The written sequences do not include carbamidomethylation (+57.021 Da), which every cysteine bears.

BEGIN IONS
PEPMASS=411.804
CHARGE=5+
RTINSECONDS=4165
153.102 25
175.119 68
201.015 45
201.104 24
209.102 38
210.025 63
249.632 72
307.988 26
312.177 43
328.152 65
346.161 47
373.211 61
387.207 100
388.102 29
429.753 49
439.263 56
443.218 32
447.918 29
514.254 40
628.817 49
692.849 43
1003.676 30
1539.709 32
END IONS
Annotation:
y1 175.119
b2 209.102
y2 312.177
b3-H2O 328.152
b3 346.161
b4 443.218
y4 514.254
y10++ 628.817
y11++ 692.849
Possible peptides:
- AHHPMPQFNRPEVAMHR (99%)
Share of listed intensity explained: 40% | Bond coverage: 8 of 16 | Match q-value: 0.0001

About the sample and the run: The study covers Leishmania tarentolae and Trypanosoma cruzi cruzi. The peptides result from digestion with trypsin. These spectra were measured on Q Exactive.